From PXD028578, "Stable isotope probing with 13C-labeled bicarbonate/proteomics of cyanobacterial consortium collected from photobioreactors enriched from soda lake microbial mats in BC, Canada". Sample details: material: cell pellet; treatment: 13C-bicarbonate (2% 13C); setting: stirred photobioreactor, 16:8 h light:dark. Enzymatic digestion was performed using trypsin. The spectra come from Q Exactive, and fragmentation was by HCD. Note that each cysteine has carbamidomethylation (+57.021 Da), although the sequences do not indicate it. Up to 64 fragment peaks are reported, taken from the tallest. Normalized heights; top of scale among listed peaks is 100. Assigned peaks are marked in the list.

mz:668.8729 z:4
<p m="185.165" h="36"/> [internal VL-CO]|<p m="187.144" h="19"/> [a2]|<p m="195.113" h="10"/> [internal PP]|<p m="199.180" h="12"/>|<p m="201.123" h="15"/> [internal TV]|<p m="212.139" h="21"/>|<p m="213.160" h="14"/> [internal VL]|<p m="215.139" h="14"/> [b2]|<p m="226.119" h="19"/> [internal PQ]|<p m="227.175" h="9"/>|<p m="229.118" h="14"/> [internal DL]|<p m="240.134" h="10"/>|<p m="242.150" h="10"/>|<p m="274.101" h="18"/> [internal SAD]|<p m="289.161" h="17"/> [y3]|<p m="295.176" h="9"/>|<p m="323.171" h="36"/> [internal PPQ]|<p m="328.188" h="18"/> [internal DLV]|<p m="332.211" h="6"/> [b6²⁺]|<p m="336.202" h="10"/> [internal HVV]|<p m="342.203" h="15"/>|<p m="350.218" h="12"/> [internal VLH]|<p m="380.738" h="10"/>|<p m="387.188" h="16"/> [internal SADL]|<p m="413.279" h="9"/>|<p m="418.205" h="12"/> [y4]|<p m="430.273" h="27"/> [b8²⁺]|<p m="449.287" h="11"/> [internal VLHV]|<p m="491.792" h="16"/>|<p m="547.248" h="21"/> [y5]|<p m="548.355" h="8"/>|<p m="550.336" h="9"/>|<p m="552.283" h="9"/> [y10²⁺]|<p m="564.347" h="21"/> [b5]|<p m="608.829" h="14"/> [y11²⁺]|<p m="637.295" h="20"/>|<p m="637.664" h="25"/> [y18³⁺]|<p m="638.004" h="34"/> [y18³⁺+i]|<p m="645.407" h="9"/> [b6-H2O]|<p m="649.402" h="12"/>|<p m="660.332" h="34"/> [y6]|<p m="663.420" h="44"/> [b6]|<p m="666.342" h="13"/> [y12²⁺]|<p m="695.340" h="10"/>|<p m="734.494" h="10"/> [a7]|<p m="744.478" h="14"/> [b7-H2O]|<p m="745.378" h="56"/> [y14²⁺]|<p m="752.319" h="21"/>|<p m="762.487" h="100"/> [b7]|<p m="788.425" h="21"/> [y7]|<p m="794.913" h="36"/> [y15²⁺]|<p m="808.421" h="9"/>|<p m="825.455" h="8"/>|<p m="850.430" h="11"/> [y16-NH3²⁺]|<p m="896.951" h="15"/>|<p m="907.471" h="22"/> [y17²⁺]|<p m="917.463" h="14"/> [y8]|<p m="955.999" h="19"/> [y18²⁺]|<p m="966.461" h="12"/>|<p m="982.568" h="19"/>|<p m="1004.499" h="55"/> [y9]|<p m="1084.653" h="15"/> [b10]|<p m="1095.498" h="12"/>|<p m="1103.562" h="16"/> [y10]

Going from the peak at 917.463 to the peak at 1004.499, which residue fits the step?
The separation is 87.036, consistent with serine (S) at residue mass 87.032.

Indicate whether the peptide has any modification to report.
No, nothing to report.

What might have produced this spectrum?
ITVLHVVPPQVSADLVSEKLEEGGR
Conf.: 0.99
Could also be: none

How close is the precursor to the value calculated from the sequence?
Compared with the calculated m/z (668.8709), the error amounts to +3.0 ppm.

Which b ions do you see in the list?
b2, b5, b6, b7, b8 and b10.

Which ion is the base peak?
m/z 762.487 corresponds to b7, i.e. the first 7 residues (ITVLHVV), charge 1+.